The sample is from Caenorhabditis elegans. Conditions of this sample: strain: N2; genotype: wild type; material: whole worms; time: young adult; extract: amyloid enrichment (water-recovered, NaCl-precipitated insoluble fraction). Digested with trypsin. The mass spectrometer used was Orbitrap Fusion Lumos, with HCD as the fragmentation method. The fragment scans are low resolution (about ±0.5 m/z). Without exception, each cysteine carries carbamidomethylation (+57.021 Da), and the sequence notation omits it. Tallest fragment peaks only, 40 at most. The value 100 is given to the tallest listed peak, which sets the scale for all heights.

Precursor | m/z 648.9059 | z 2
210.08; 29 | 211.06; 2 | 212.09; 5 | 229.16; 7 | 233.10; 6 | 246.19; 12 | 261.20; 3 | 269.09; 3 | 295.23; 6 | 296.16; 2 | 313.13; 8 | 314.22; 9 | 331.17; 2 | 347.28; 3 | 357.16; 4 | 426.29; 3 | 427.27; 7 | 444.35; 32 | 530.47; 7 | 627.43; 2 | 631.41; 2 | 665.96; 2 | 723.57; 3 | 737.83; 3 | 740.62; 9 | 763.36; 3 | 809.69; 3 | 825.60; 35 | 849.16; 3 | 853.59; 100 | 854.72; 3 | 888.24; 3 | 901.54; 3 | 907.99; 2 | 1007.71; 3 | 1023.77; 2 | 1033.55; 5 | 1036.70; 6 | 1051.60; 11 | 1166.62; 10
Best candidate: FLLRPLIPTNL
Confidence: high, 99%
Other possibilities: -
Modifications: none
Bond coverage: 7 of 10
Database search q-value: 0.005
Protein: Alternative N-terminal open reading frame of ZYX-1 (azyx-1, A0A9J5HVW4)
Position in protein: 144-154
Neutral mass: 1295.797 Da
Cleavage: one end was not made by the enzyme
Explained peaks:
y2 +NL: 246.19
y3 +T: 347.28
y4 +P: 444.35
y9: 1036.70
b2 +FL: 261.20
b4 +LR: 530.47
b5 +P: 627.43
b5++: 314.22
b6 +L: 740.62
b7 +I: 853.59
b9 +PT: 1051.60
y2-NH3: 229.16
y4-H2O: 426.29
y4-NH3: 427.27
b6-NH3: 723.57
a7: 825.60
a9: 1023.77
b7 isotope: 854.72